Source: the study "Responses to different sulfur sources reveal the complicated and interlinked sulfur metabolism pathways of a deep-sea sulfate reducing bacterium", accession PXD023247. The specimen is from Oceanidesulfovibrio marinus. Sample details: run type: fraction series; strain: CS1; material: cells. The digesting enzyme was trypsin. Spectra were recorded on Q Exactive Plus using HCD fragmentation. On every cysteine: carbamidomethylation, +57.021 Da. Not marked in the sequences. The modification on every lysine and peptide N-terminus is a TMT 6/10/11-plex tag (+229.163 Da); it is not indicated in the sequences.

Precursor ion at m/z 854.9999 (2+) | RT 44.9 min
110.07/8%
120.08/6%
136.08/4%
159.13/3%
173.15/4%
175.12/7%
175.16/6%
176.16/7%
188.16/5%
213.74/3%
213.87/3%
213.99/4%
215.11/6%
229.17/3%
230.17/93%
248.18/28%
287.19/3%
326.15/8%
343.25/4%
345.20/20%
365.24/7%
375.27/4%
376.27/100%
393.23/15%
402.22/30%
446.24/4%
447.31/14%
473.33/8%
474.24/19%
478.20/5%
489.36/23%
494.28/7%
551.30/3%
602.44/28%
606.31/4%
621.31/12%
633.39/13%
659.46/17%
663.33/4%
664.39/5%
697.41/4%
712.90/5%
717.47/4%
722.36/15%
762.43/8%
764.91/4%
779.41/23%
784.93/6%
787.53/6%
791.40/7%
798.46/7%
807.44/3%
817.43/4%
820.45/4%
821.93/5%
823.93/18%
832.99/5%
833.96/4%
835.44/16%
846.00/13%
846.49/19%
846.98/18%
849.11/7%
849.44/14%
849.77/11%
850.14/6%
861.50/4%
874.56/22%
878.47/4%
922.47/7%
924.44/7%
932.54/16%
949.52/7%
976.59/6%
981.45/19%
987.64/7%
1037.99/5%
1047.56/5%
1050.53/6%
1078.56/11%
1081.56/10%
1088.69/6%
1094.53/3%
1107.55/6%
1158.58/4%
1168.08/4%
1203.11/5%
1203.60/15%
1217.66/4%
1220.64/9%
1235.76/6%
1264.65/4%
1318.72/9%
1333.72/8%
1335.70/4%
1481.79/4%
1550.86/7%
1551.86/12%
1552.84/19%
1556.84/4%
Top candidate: DEFTISQGLIK
Confidence in the match: confident
Runners-up: none
Mods: only the fixed ones
Calculated mass: 1707.9813 Da
Error: +2.3 ppm
Intensity explained: 46%
Cleavages seen: 10 of 10
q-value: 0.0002
Source protein: PAS domain-containing protein (E8L03_03635, A0ABX6NBV5)
Position in protein: 210-220
Species: Oceanidesulfovibrio marinus
Observed mass: 1707.985 Da
Order not fixed by the main ion series: none
Fragment annotation:
376.27 → y1
489.36 → y2
602.44 → y3
659.46 → y4
787.53 → y5
874.56 → y6
987.64 → y7
1088.69 → y8
1235.76 → y9
345.20 → b1
474.24 → b2
621.31 → b3
722.36 → b4
835.44 → b5
922.47 → b6
1050.53 → b7
1107.55 → b8
1220.64 → b9
1333.72 → b10
817.43 → b5-H2O
1203.60 → b9-NH3
446.24 → a2
807.44 → a5
846.00 → p-H2O^2
846.49 → p-NH3^2
120.08 → immonium F
230.17 → intact tag
Further peaks fit a co-eluting peptide: YTGLDAVEWAK (2+), giving y2 447.31, b2 494.28, b3 551.30, y3 633.39, b4 664.39, y4 762.43, b5 779.41, y5 861.50, y6 932.54, b7 949.52, y7 1047.56, b8 1078.56, b9 1264.65, y10 1318.72